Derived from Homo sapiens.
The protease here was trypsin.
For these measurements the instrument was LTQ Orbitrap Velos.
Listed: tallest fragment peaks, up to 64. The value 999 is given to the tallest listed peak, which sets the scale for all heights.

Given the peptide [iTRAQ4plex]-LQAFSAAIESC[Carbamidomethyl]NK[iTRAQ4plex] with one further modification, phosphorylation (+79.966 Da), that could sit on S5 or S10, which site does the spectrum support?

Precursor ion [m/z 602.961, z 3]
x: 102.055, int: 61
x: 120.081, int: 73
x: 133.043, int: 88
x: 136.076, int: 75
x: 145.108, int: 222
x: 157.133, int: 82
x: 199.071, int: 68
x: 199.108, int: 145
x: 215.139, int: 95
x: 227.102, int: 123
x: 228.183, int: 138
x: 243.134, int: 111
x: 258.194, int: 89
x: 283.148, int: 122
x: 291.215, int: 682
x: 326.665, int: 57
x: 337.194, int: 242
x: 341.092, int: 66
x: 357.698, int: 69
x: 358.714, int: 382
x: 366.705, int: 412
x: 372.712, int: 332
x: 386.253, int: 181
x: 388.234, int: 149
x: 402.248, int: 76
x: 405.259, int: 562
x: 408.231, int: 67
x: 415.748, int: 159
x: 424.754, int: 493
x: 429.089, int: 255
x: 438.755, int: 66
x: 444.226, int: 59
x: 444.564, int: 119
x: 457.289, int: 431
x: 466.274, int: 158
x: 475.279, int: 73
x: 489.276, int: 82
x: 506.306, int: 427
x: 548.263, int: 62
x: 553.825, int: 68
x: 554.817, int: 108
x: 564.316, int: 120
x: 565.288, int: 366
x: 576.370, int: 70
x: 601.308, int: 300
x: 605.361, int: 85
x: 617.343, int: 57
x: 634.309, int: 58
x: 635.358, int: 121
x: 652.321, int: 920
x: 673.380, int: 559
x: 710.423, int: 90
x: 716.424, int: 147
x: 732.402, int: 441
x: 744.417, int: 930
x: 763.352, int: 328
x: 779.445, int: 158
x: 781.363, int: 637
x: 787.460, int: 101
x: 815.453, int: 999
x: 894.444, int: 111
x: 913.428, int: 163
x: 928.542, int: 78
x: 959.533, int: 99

Judged by y4 at 652.321, y5 at 781.363 and b7 at 913.428, the fit is to S5 and not to S10. The site is S5: [iTRAQ4plex]-LQAFS[Phospho]AAIESC[Carbamidomethyl]NK[iTRAQ4plex].

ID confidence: confident
Annotated peaks: [(815.453, "b7-H3PO4"), (744.417, "b6-H3PO4"), (652.321, "y4"), (291.215, "y1"), (781.363, "y5"), (405.259, "y2"), (673.380, "b5-H3PO4"), (457.289, "b3"), (565.288, "y3"), (763.352, "y5-H2O"), (145.108, "cleaved tag"), (386.253, "b2"), (913.428, "b7"), (388.234, "y2-NH3"), (283.148, "y3^2"), (894.444, "y6"), (243.134, "int. IE"), (215.139, "int. IE-CO"), (258.194, "b1"), (133.043, "imm. C(cam)"), (928.542, "b8-H3PO4"), (120.081, "imm. F"), (548.263, "y3-NH3"), (102.055, "imm. E"), (634.309, "y4-H2O"), (326.665, "y4^2")]